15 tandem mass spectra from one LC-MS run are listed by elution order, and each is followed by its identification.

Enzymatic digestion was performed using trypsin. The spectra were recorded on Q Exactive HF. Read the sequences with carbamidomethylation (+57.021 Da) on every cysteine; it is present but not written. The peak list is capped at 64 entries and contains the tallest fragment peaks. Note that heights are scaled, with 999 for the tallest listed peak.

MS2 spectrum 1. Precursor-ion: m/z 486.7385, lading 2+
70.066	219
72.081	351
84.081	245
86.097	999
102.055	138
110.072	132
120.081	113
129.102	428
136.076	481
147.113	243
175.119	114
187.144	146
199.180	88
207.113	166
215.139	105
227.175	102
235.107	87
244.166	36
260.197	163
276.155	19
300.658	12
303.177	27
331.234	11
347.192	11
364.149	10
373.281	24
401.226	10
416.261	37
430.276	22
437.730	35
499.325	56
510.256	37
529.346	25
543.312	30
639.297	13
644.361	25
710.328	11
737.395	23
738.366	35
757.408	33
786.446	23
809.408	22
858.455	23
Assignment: YAVEYAEK
Certainty: secure, 99%
Precursor error: +2.5 ppm
Annotated peaks:
70.066	219 ?
72.081	351 immonium V
84.081	245 immonium K-17
86.097	999 ?
102.055	138 immonium E
110.072	132 ?
120.081	113 ?
129.102	428 y1-18
136.076	481 immonium Y
147.113	243 y1
175.119	114 ?
187.144	146 ?
199.180	88 ?
207.113	166 a2
215.139	105 ?
227.175	102 ?
235.107	87 b2
244.166	36 ?
260.197	163 ?
276.155	19 y2
300.658	12 ?
303.177	27 ?
331.234	11 ?
347.192	11 y3
364.149	10 internal EYA
373.281	24 ?
401.226	10 ?
416.261	37 ?
430.276	22 ?
437.730	35 ?
499.325	56 ?
510.256	37 y4
529.346	25 ?
543.312	30 ?
639.297	13 y5
644.361	25 ?
710.328	11 ?
737.395	23 ?
738.366	35 y6
757.408	33 ?
786.446	23 ?
809.408	22 y7
858.455	23 ?

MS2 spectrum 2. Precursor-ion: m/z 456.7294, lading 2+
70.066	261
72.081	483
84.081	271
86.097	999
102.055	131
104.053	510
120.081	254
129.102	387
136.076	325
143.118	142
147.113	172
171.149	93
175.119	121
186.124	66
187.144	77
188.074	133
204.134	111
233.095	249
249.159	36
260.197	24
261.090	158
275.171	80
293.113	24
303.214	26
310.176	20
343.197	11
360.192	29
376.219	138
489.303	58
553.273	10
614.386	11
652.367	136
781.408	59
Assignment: MEYLTAGK
Certainty: secure, 99%
Precursor error: +2.2 ppm
Annotated peaks:
70.066	261 ?
72.081	483 ?
84.081	271 immonium K-17
86.097	999 immonium L/I
102.055	131 immonium E
104.053	510 immonium M
120.081	254 ?
129.102	387 y1-18
136.076	325 immonium Y
143.118	142 ?
147.113	172 y1
171.149	93 ?
175.119	121 ?
186.124	66 y2-18
187.144	77 ?
188.074	133 ?
204.134	111 y2
233.095	249 a2
249.159	36 ?
260.197	24 ?
261.090	158 b2
275.171	80 y3
293.113	24 internal EY
303.214	26 ?
310.176	20 ?
343.197	11 internal LTAG
360.192	29 ?
376.219	138 y4
489.303	58 y5
553.273	10 ?
614.386	11 ?
652.367	136 y6
781.408	59 y7

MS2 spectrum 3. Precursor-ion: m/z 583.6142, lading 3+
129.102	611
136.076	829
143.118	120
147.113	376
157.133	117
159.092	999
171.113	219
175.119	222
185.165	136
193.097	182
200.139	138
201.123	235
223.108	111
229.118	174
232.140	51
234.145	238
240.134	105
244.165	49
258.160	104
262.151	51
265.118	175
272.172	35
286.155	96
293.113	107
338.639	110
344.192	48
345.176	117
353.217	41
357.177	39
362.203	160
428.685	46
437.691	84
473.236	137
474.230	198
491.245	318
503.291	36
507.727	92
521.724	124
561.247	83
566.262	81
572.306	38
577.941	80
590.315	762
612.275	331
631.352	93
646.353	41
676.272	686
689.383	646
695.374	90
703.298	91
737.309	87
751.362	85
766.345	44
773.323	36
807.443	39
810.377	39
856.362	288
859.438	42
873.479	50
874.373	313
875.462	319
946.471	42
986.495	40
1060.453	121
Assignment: M(+15.99)RQEDPTWVVEQSK
Certainty: secure, 99%
Precursor error: +0.5 ppm
Annotated peaks:
129.102	611 y1-18
136.076	829 ?
143.118	120 ?
147.113	376 y1
157.133	117 ?
159.092	999 immonium W
171.113	219 ?
175.119	222 ?
185.165	136 ?
193.097	182 ?
200.139	138 ?
201.123	235 internal VE-28
223.108	111 ?
229.118	174 internal VE
232.140	51 ?
234.145	238 y2
240.134	105 ?
244.165	49 ?
258.160	104 internal WV-28
262.151	51 ?
265.118	175 ?
272.172	35 ?
286.155	96 internal WV
293.113	107 ?
338.639	110 b5^2
344.192	48 y3-18
345.176	117 y3-17
353.217	41 ?
357.177	39 internal VEQ
362.203	160 y3
428.685	46 b7-18^2
437.691	84 b7^2
473.236	137 y4-18
474.230	198 ?
491.245	318 y4
503.291	36 ?
507.727	92 ?
521.724	124 b8-18^2
561.247	83 b4
566.262	81 ?
572.306	38 y5-18
577.941	80 parent-17^3
590.315	762 y5
612.275	331 b5-64
631.352	93 ?
646.353	41 ?
676.272	686 b5
689.383	646 y6
695.374	90 ?
703.298	91 ?
737.309	87 ?
751.362	85 ?
766.345	44 ?
773.323	36 b6
807.443	39 ?
810.377	39 b7-64
856.362	288 b7-18
859.438	42 ?
873.479	50 ?
874.373	313 b7
875.462	319 y7
946.471	42 ?
986.495	40 ?
1060.453	121 b8

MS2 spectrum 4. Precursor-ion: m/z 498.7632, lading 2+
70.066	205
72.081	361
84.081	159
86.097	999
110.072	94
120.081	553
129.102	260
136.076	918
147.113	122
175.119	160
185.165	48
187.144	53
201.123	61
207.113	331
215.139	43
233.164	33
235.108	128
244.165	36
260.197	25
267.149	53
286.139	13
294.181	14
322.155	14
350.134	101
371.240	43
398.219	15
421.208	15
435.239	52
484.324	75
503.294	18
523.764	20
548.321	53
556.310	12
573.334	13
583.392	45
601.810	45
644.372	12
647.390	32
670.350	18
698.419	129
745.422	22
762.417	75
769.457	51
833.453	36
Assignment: YADVLLM(+15.99)R
Certainty: secure, 99%
Precursor error: +0.8 ppm
Annotated peaks:
70.066	205 ?
72.081	361 immonium V
84.081	159 ?
86.097	999 immonium L/I
110.072	94 ?
120.081	553 ?
129.102	260 ?
136.076	918 immonium Y
147.113	122 ?
175.119	160 y1
185.165	48 ?
187.144	53 ?
201.123	61 ?
207.113	331 a2
215.139	43 ?
233.164	33 ?
235.108	128 b2
244.165	36 ?
260.197	25 ?
267.149	53 ?
286.139	13 internal ADV
294.181	14 ?
322.155	14 y2
350.134	101 b3
371.240	43 y3-64
398.219	15 ?
421.208	15 ?
435.239	52 y3
484.324	75 y4-64
503.294	18 ?
523.764	20 ?
548.321	53 y4
556.310	12 ?
573.334	13 ?
583.392	45 y5-64
601.810	45 ?
644.372	12 ?
647.390	32 y5
670.350	18 ?
698.419	129 y6-64
745.422	22 ?
762.417	75 y6
769.457	51 y7-64
833.453	36 y7

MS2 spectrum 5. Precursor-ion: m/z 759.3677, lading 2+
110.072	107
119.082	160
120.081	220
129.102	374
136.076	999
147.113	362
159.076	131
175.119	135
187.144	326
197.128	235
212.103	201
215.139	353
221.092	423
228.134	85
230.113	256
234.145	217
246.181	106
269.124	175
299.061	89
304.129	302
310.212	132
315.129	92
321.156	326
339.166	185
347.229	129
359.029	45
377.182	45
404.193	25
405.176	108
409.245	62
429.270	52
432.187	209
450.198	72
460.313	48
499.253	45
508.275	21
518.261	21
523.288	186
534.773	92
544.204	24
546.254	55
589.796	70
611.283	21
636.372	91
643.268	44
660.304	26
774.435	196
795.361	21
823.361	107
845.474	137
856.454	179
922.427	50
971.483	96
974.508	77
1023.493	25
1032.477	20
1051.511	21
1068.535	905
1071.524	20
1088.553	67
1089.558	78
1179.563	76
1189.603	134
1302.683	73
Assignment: YGTQPDGYINYVK
Certainty: secure, 99%
Precursor error: +0.7 ppm
Annotated peaks:
110.072	107 ?
119.082	160 ?
120.081	220 ?
129.102	374 y1-18
136.076	999 immonium Y
147.113	362 y1
159.076	131 internal GT
175.119	135 ?
187.144	326 ?
197.128	235 ?
212.103	201 internal TQ-18
215.139	353 ?
221.092	423 b2
228.134	85 internal IN
230.113	256 internal TQ
234.145	217 ?
246.181	106 y2
269.124	175 ?
299.061	89 ?
304.129	302 b3-18
310.212	132 ?
315.129	92 ?
321.156	326 ?
339.166	185 ?
347.229	129 ?
359.029	45 ?
377.182	45 internal NYV
404.193	25 ?
405.176	108 ?
409.245	62 y3
429.270	52 ?
432.187	209 b4-18
450.198	72 b4
460.313	48 ?
499.253	45 ?
508.275	21 ?
518.261	21 ?
523.288	186 y4
534.773	92 y9^2
544.204	24 ?
546.254	55 internal PDGYI
589.796	70 y10-18^2
611.283	21 ?
636.372	91 y5
643.268	44 ?
660.304	26 ?
774.435	196 ?
795.361	21 ?
823.361	107 ?
845.474	137 ?
856.454	179 y7
922.427	50 ?
971.483	96 y8
974.508	77 ?
1023.493	25 ?
1032.477	20 ?
1051.511	21 y9-17
1068.535	905 y9
1071.524	20 ?
1088.553	67 ?
1089.558	78 ?
1179.563	76 y10-17
1189.603	134 ?
1302.683	73 ?

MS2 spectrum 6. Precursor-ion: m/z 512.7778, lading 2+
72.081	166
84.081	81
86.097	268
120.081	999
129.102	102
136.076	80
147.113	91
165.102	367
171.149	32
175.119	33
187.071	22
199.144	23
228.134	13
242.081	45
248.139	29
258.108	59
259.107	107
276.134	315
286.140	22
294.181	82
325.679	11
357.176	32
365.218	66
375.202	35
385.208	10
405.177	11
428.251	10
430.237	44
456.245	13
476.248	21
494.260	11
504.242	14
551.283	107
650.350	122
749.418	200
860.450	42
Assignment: FQVVGEAFK
Certainty: secure, 99%
Precursor error: +2.1 ppm
Annotated peaks:
72.081	166 immonium V
84.081	81 immonium K-17
86.097	268 ?
120.081	999 immonium F
129.102	102 y1-18
136.076	80 ?
147.113	91 y1
165.102	367 ?
171.149	32 internal VV-28
175.119	33 ?
187.071	22 internal GE
199.144	23 internal VV
228.134	13 internal QV
242.081	45 ?
248.139	29 a2
258.108	59 internal GEA
259.107	107 b2-17
276.134	315 b2
286.140	22 internal VGE
294.181	82 y2
325.679	11 y6^2
357.176	32 internal VGEA
365.218	66 y3
375.202	35 b3
385.208	10 internal VVGE
405.177	11 internal GEAF
428.251	10 ?
430.237	44 y8-18^2
456.245	13 ?
476.248	21 y4-18
494.260	11 y4
504.242	14 ?
551.283	107 y5
650.350	122 y6
749.418	200 y7
860.450	42 y8-17

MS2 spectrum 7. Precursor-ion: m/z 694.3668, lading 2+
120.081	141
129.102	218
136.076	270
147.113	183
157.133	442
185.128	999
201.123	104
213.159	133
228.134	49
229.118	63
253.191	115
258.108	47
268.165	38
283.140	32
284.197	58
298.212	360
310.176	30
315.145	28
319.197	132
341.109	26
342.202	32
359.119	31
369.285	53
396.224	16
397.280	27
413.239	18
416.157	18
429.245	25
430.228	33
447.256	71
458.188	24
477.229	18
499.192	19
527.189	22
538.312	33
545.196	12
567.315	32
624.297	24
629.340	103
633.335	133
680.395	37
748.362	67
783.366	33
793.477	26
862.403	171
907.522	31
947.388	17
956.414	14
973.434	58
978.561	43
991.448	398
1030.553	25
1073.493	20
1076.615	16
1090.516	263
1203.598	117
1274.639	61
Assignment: IALVENDWQTAK
Certainty: secure, 99%
Precursor error: +3.4 ppm
Annotated peaks:
120.081	141 ?
129.102	218 y1-18
136.076	270 ?
147.113	183 y1
157.133	442 a2
185.128	999 b2
201.123	104 y2-17
213.159	133 internal LV
228.134	49 ?
229.118	63 internal VE
253.191	115 ?
258.108	47 ?
268.165	38 ?
283.140	32 ?
284.197	58 internal ALV
298.212	360 b3
310.176	30 ?
315.145	28 internal WQ
319.197	132 y3
341.109	26 internal END-18
342.202	32 internal LVE
359.119	31 internal END
369.285	53 a4
396.224	16 ?
397.280	27 b4
413.239	18 internal ALVE
416.157	18 internal NDW
429.245	25 y4-18
430.228	33 y4-17
447.256	71 y4
458.188	24 internal VEND
477.229	18 ?
499.192	19 ?
527.189	22 ?
538.312	33 ?
545.196	12 internal ENDW
567.315	32 ?
624.297	24 ?
629.340	103 ?
633.335	133 y5
680.395	37 ?
748.362	67 y6
783.366	33 ?
793.477	26 ?
862.403	171 y7
907.522	31 ?
947.388	17 ?
956.414	14 ?
973.434	58 y8-18
978.561	43 ?
991.448	398 y8
1030.553	25 ?
1073.493	20 y9-17
1076.615	16 ?
1090.516	263 y9
1203.598	117 y10
1274.639	61 y11

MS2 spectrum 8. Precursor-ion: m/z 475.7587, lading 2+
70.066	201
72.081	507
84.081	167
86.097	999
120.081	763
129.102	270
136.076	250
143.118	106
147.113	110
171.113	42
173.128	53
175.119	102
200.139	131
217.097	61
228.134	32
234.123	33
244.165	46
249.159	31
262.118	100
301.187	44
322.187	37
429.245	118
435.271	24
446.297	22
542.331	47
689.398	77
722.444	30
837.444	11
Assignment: FNFLGAGPK
Certainty: secure, 99%
Precursor error: +0.7 ppm
Annotated peaks:
70.066	201 immonium P
72.081	507 ?
84.081	167 immonium K-17
86.097	999 immonium L/I
120.081	763 immonium F
129.102	270 y1-18
136.076	250 ?
143.118	106 internal LG-28
147.113	110 y1
171.113	42 internal LG
173.128	53 ?
175.119	102 ?
200.139	131 ?
217.097	61 ?
228.134	32 ?
234.123	33 a2
244.165	46 y2
249.159	31 ?
262.118	100 b2
301.187	44 y3
322.187	37 ?
429.245	118 y5
435.271	24 ?
446.297	22 ?
542.331	47 y6
689.398	77 y7
722.444	30 ?
837.444	11 ?

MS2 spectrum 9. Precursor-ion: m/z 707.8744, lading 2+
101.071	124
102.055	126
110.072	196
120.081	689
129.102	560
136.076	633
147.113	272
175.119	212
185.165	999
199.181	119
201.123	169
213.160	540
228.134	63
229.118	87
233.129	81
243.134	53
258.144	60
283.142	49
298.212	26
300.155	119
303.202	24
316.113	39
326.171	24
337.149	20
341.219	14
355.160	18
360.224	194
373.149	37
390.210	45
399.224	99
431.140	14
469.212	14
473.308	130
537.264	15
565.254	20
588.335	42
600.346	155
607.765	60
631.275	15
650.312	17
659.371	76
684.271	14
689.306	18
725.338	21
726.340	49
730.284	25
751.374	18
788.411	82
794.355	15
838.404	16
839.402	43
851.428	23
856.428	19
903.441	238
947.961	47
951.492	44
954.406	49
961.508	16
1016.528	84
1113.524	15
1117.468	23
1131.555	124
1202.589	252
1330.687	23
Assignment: VIADIDEADIGGVK
Certainty: secure, 99%
Precursor error: -0.6 ppm
Annotated peaks:
101.071	124 ?
102.055	126 immonium E
110.072	196 ?
120.081	689 ?
129.102	560 y1-18
136.076	633 ?
147.113	272 y1
175.119	212 ?
185.165	999 a2
199.181	119 ?
201.123	169 internal DI-28
213.160	540 b2
228.134	63 internal IGG
229.118	87 internal DI
233.129	81 ?
243.134	53 ?
258.144	60 ?
283.142	49 ?
298.212	26 ?
300.155	119 internal IAD
303.202	24 y3
316.113	39 internal DEA
326.171	24 ?
337.149	20 ?
341.219	14 ?
355.160	18 ?
360.224	194 y4
373.149	37 ?
390.210	45 ?
399.224	99 b4
431.140	14 internal DEAD
469.212	14 ?
473.308	130 y5
537.264	15 ?
565.254	20 ?
588.335	42 y6
600.346	155 ?
607.765	60 ?
631.275	15 ?
650.312	17 ?
659.371	76 y7
684.271	14 ?
689.306	18 ?
725.338	21 ?
726.340	49 ?
730.284	25 ?
751.374	18 ?
788.411	82 y8
794.355	15 ?
838.404	16 ?
839.402	43 ?
851.428	23 ?
856.428	19 ?
903.441	238 y9
947.961	47 ?
951.492	44 ?
954.406	49 ?
961.508	16 ?
1016.528	84 y10
1113.524	15 ?
1117.468	23 ?
1131.555	124 y11
1202.589	252 y12
1330.687	23 ?

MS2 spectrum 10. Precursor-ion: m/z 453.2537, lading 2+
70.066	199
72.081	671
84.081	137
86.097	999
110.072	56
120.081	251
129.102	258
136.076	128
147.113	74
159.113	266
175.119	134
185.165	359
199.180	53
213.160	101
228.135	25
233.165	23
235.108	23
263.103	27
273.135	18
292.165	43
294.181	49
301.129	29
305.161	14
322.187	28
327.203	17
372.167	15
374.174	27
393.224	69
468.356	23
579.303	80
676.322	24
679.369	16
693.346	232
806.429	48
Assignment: VLNWAFR
Certainty: secure, 99%
Precursor error: +1.0 ppm
Annotated peaks:
70.066	199 ?
72.081	671 immonium V
84.081	137 ?
86.097	999 immonium L/I
110.072	56 ?
120.081	251 immonium F
129.102	258 ?
136.076	128 ?
147.113	74 ?
159.113	266 ?
175.119	134 y1
185.165	359 a2
199.180	53 ?
213.160	101 b2
228.135	25 internal LN
233.165	23 ?
235.108	23 ?
263.103	27 ?
273.135	18 internal NW-28
292.165	43 ?
294.181	49 ?
301.129	29 internal NW
305.161	14 y2-17
322.187	28 y2
327.203	17 b3
372.167	15 internal NWA
374.174	27 ?
393.224	69 y3
468.356	23 ?
579.303	80 y4
676.322	24 y5-17
679.369	16 ?
693.346	232 y5
806.429	48 y6

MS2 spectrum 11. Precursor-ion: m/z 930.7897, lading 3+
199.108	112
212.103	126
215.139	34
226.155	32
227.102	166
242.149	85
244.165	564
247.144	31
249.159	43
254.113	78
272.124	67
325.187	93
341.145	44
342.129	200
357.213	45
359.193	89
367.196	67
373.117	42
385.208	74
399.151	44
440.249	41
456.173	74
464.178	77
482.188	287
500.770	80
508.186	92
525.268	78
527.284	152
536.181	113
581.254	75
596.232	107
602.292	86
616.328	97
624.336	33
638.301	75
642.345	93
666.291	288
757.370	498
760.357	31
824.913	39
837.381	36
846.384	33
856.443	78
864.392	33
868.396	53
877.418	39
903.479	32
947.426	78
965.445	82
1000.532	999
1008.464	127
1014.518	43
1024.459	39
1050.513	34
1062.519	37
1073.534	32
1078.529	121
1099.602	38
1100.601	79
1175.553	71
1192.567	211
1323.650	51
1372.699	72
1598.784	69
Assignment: LQGM(+15.99)GYPTTINPEDGTVPSSISAVDPK
Certainty: secure, 99%
Precursor error: +1.6 ppm
Annotated peaks:
199.108	112 internal PT
212.103	126 internal NP
215.139	34 internal TI
226.155	32 y2-18
227.102	166 internal PE
242.149	85 b2
244.165	564 y2
247.144	31 ?
249.159	43 ?
254.113	78 internal PSS-18
272.124	67 internal PSS
325.187	93 internal INP
341.145	44 internal NPE
342.129	200 internal PED
357.213	45 ?
359.193	89 y3
367.196	67 ?
373.117	42 ?
385.208	74 internal TVPS
399.151	44 internal PEDG
440.249	41 y4-18
456.173	74 internal NPED
464.178	77 ?
482.188	287 ?
500.770	80 y10^2
508.186	92 ?
525.268	78 ?
527.284	152 internal PTTIN
536.181	113 ?
581.254	75 ?
596.232	107 ?
602.292	86 b6-64
616.328	97 y6
624.336	33 internal PTTINP
638.301	75 a6
642.345	93 ?
666.291	288 b6
757.370	498 ?
760.357	31 ?
824.913	39 ?
837.381	36 ?
846.384	33 b8-18
856.443	78 ?
864.392	33 b8
868.396	53 ?
877.418	39 ?
903.479	32 y9
947.426	78 b9-18
965.445	82 b9
1000.532	999 y10
1008.464	127 ?
1014.518	43 y20^2
1024.459	39 ?
1050.513	34 ?
1062.519	37 ?
1073.534	32 ?
1078.529	121 b10
1099.602	38 y11
1100.601	79 ?
1175.553	71 b11-17
1192.567	211 b11
1323.650	51 ?
1372.699	72 y14
1598.784	69 y16

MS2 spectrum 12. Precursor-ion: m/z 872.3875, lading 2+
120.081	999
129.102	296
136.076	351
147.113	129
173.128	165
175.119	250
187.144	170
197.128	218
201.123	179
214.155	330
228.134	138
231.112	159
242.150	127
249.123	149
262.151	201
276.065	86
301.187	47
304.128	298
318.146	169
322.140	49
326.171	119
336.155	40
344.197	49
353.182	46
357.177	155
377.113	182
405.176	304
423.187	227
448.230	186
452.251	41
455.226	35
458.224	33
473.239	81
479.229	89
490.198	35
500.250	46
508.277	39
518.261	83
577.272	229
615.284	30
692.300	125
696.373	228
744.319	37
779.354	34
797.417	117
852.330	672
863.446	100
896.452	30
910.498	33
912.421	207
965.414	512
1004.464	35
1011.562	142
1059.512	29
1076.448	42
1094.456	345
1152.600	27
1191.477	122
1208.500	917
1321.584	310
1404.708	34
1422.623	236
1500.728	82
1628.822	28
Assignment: SSFTLNEICDEWSR
Certainty: secure, 99%
Precursor error: +2.0 ppm
Annotated peaks:
120.081	999 immonium F
129.102	296 ?
136.076	351 ?
147.113	129 ?
173.128	165 ?
175.119	250 y1
187.144	170 ?
197.128	218 ?
201.123	179 ?
214.155	330 ?
228.134	138 internal LN
231.112	159 internal FT-18
242.150	127 ?
249.123	149 internal FT
262.151	201 y2
276.065	86 internal CD
301.187	47 ?
304.128	298 b3-18
318.146	169 internal SFT-18
322.140	49 b3
326.171	119 ?
336.155	40 internal SFT
344.197	49 ?
353.182	46 ?
357.177	155 internal LNE
377.113	182 ?
405.176	304 b4-18
423.187	227 b4
448.230	186 y3
452.251	41 ?
455.226	35 ?
458.224	33 internal TLNE
473.239	81 ?
479.229	89 ?
490.198	35 ?
500.250	46 ?
508.277	39 ?
518.261	83 b5-18
577.272	229 y4
615.284	30 ?
692.300	125 y5
696.373	228 ?
744.319	37 ?
779.354	34 b7
797.417	117 ?
852.330	672 y6
863.446	100 ?
896.452	30 ?
910.498	33 ?
912.421	207 ?
965.414	512 y7
1004.464	35 ?
1011.562	142 ?
1059.512	29 ?
1076.448	42 y8-18
1094.456	345 y8
1152.600	27 ?
1191.477	122 y9-17
1208.500	917 y9
1321.584	310 y10
1404.708	34 ?
1422.623	236 y11
1500.728	82 ?
1628.822	28 ?

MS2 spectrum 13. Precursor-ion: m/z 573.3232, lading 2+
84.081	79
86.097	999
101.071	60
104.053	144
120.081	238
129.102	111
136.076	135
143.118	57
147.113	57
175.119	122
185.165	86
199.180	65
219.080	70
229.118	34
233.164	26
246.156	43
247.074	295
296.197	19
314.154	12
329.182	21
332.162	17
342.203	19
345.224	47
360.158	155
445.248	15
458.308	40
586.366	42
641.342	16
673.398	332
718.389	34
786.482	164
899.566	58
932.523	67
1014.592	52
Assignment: MDLLSQIVAR
Certainty: secure, 99%
Precursor error: +3.9 ppm
Annotated peaks:
84.081	79 ?
86.097	999 immonium L/I
101.071	60 immonium Q
104.053	144 immonium M
120.081	238 ?
129.102	111 ?
136.076	135 ?
143.118	57 ?
147.113	57 ?
175.119	122 y1
185.165	86 ?
199.180	65 ?
219.080	70 a2
229.118	34 internal DL
233.164	26 ?
246.156	43 y2
247.074	295 b2
296.197	19 ?
314.154	12 ?
329.182	21 internal LSQ
332.162	17 a3
342.203	19 internal DLL
345.224	47 y3
360.158	155 b3
445.248	15 ?
458.308	40 y4
586.366	42 y5
641.342	16 ?
673.398	332 y6
718.389	34 ?
786.482	164 y7
899.566	58 y8
932.523	67 ?
1014.592	52 y9

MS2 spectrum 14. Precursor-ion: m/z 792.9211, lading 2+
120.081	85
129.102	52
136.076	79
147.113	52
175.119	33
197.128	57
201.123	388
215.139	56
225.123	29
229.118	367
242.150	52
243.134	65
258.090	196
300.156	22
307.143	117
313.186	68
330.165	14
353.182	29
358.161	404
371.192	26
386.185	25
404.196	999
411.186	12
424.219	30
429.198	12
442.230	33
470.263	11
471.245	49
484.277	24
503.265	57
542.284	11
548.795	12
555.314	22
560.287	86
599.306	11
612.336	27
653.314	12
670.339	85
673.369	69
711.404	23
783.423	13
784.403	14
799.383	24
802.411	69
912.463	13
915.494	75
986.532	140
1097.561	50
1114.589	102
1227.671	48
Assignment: DLEIQALELGVPCK
Certainty: secure, 99%
Precursor error: +3.0 ppm
Annotated peaks:
120.081	85 ?
129.102	52 y1-18
136.076	79 ?
147.113	52 y1
175.119	33 ?
197.128	57 internal VP
201.123	388 a2
215.139	56 internal LE-28
225.123	29 internal LE-18
229.118	367 b2
242.150	52 internal IQ
243.134	65 internal LE
258.090	196 internal PC
300.156	22 internal ELG
307.143	117 y2
313.186	68 internal IQA
330.165	14 a3
353.182	29 internal EIQ-18
358.161	404 b3
371.192	26 internal EIQ
386.185	25 y3-18
404.196	999 y3
411.186	12 ?
424.219	30 ?
429.198	12 ?
442.230	33 internal EIQA
470.263	11 ?
471.245	49 b4
484.277	24 internal LEIQ
503.265	57 y4
542.284	11 ?
548.795	12 y10-18^2
555.314	22 ?
560.287	86 y5
599.306	11 b5
612.336	27 ?
653.314	12 b6-17
670.339	85 b6
673.369	69 y6
711.404	23 ?
783.423	13 b7
784.403	14 parent-17^2
799.383	24 ?
802.411	69 y7
912.463	13 b8
915.494	75 y8
986.532	140 y9
1097.561	50 y10-17
1114.589	102 y10
1227.671	48 y11

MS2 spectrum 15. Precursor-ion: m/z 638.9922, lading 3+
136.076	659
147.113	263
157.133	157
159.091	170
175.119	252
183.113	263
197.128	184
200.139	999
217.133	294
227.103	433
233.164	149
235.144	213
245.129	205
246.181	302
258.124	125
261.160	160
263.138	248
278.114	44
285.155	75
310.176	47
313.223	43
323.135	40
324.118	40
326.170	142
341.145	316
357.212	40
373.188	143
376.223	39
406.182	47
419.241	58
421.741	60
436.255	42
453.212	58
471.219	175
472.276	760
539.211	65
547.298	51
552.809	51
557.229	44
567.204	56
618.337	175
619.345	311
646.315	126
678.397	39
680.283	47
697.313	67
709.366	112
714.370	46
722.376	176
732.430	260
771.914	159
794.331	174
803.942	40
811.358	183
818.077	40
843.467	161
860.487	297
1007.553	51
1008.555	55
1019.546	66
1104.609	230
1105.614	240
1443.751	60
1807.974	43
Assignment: NLGADPENPFQIFPEVK
Certainty: secure, 99%
Precursor error: +1.3 ppm
Annotated peaks:
136.076	659 ?
147.113	263 y1
157.133	157 ?
159.091	170 ?
175.119	252 ?
183.113	263 ?
197.128	184 ?
200.139	999 a2
217.133	294 internal PF-28
227.103	433 internal PE
233.164	149 internal IF-28
235.144	213 ?
245.129	205 internal PF
246.181	302 y2
258.124	125 ?
261.160	160 internal IF
263.138	248 ?
278.114	44 ?
285.155	75 b3
310.176	47 y5^2
313.223	43 ?
323.135	40 internal PEN-18
324.118	40 ?
326.170	142 internal PEV
341.145	316 internal PEN
357.212	40 y3-18
373.188	143 internal PFQ
376.223	39 ?
406.182	47 ?
419.241	58 ?
421.741	60 y7-18^2
436.255	42 ?
453.212	58 b5-18
471.219	175 b5
472.276	760 y4
539.211	65 ?
547.298	51 ?
552.809	51 y9^2
557.229	44 ?
567.204	56 ?
618.337	175 ?
619.345	311 y5
646.315	126 ?
678.397	39 ?
680.283	47 b7-17
697.313	67 b7
709.366	112 ?
714.370	46 y12-17^2
722.376	176 ?
732.430	260 y6
771.914	159 ?
794.331	174 b8-17
803.942	40 ?
811.358	183 b8
818.077	40 ?
843.467	161 y7-17
860.487	297 y7
1007.553	51 y8
1008.555	55 y8 M+1
1019.546	66 ?
1104.609	230 y9
1105.614	240 y9 M+1
1443.751	60 ?
1807.974	43 ?